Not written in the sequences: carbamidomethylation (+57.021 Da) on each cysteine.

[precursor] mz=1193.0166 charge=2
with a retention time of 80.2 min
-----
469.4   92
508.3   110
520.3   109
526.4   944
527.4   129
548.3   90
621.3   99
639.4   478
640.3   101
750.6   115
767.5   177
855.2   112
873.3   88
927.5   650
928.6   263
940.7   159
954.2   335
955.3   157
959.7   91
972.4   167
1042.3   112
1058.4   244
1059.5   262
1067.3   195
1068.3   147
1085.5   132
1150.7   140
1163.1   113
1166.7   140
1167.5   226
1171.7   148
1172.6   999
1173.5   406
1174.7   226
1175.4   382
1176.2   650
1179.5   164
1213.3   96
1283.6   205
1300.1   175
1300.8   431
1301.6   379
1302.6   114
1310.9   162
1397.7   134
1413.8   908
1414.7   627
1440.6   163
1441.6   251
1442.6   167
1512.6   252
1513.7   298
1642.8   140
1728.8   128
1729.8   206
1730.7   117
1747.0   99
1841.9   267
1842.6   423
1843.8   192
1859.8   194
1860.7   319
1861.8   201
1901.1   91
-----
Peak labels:
- y4, 469.4
- y5 +G, 526.4
- y6 +I, 639.4
- y7 +Q, 767.5
- y8 +C, 927.5
- y9 +M, 1058.4
- y10 +N, 1172.6
- y11 +Q, 1300.8
- y12 +L, 1413.8
- y13 +V, 1512.6
- b7, 873.3
- b8 +V, 972.4
- b9 +L, 1085.5
- b14, 1747.0
- b15 +I, 1859.8
- y5-18, 508.3
- y11-17, 1283.6
- b12-18, 1440.6
- b12-17, 1441.6
- b14-17, 1729.8
- b15-18, 1841.9
- y15 or b14-18, 1728.8
- y5 13C, 527.4
- y6 13C, 640.3
- y8 13C, 928.6
- y10 13C, 1173.5
- y12 13C, 1414.7
- b12-17 13C, 1442.6
- b14-17 13C, 1730.7
Ranked matches:
#1 EGYCFSEVLQNMCQIGSSNR(+6.02)	99%
Elemental formula: C91[13C]6H151N29O35S3 | Calculated mass: 2384.0291 Da | Error: -4.4 ppm | Explained intensity: 57% | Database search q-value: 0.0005 | Source protein: Fibrillin-1 (Fbn1, Q61554) | Position in protein: 2338-2357 | Measured neutral mass: 2384.019 Da | Residues whose order the peaks leave open: E1-E7, S17-R20

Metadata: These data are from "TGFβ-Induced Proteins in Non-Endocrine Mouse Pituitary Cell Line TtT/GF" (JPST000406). Sample organism: Mus musculus. Recorded for this sample: strain: TtT/GF; material: cultured cells; silac mix: vehicle (light) and TGFβ (heavy); fraction: fraction 3. enzyme=trypsin. Spectra were acquired on LTQ Orbitrap. Fragment tolerance: 0.5 m/z.